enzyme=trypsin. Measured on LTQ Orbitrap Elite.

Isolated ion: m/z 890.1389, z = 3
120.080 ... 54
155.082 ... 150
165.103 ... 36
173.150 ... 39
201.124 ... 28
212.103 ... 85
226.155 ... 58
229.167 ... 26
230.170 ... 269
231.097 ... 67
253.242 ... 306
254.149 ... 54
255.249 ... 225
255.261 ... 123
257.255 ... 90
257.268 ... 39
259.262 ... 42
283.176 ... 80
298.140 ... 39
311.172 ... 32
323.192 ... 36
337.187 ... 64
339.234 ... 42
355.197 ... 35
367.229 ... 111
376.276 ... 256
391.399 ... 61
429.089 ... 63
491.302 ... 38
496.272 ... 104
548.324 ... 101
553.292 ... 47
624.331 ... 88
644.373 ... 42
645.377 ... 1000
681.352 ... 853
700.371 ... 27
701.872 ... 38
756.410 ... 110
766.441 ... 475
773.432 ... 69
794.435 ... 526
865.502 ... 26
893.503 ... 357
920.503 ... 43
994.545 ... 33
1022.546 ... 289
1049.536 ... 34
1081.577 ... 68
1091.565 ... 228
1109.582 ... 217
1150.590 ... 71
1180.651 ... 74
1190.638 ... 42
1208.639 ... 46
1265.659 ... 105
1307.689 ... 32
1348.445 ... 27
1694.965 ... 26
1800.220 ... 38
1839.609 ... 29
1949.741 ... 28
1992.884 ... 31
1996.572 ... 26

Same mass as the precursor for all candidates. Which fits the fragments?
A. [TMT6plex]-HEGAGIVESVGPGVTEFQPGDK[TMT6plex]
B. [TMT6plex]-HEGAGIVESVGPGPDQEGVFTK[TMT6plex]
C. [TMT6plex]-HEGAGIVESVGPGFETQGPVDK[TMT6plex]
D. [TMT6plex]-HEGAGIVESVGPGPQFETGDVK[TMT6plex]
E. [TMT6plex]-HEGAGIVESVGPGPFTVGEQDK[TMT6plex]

The answer is A, [TMT6plex]-HEGAGIVESVGPGVTEFQPGDK[TMT6plex].

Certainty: very high, 99%
Fragment matches:
- y4, 645.377
- b5, 681.352
- b6, 794.435
- a6, 766.441
- b7, 893.503
- b8, 1022.546
- tag ion, 230.170
- y1, 376.276
- b9-H2O, 1091.565
- b9, 1109.582
- int. GP, 155.082
- b1, 367.229
- y5-NH3, 756.410
- b11, 1265.659
- b2, 496.272
- y3, 548.324
- b4, 624.331
- int. GPG, 212.103
- a10, 1180.651
- y8, 1150.590
- y5, 773.432
- a9, 1081.577
- int. TE, 231.097
- imm(F), 120.080
- int. VGP, 254.149
- b3, 553.292
- b10, 1208.639
- y6, 920.503
- b10-H2O, 1190.638
- a1, 339.234
- y2, 491.302
- y4^2+, 323.192
- int. PGVT, 355.197
- a8, 994.545
- int. VGPG, 311.172
- int. VT, 201.124